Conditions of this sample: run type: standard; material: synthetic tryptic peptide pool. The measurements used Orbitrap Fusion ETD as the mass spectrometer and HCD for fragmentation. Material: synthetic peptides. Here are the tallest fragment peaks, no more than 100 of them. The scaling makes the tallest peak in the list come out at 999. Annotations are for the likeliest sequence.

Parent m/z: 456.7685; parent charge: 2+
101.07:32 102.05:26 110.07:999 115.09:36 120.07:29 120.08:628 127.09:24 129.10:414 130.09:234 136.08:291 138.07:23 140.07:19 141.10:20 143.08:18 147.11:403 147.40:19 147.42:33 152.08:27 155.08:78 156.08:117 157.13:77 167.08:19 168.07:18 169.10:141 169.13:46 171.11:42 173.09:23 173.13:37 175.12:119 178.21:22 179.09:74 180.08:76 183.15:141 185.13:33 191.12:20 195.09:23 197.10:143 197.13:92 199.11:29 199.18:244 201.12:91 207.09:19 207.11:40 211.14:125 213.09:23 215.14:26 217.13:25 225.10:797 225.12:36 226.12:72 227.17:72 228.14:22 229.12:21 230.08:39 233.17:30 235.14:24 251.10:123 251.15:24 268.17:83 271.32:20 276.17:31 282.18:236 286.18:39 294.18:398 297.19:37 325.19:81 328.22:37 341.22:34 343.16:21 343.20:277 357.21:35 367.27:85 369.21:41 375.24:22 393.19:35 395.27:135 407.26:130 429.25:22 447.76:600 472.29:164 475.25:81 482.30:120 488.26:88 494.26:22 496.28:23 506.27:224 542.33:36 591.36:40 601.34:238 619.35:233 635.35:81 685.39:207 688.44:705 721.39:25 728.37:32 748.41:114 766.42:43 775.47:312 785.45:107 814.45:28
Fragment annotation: y1 147.11 | y2 294.18 | y3 407.26 | y6 688.44 | y7 775.47 | b2 225.10 | b4 393.19 | b5 506.27 | b6 619.35 | b7 766.42 | y1-H2O 129.10 | y1-NH3 130.09 | y2-H2O 276.17 | b2-H2O 207.09 | b5-H2O 488.26 | b6-H2O 601.34 | b7-H2O 748.41 | a6 591.36 | precursor-H2O++ 447.76 | int(PA-CO) 141.10 | int(AL-CO) 157.13 | int(PA) 169.10 | int(AL) 185.13 | int(LL-CO) 199.18 | int(LL) 227.17 | int(PAL) 282.18 | int(SPAL) 369.21 | int(PALL) 395.27 | int(PALLF) 542.33 | imm H 110.07 | imm F 120.08
Rank 1: HSPALLFK [very high]
Mass error: -0.5 ppm; Matched intensity: 65%; Bond coverage: 6 of 7; Observed mass: 911.522 Da; Residues the ladder does not order: P3-A4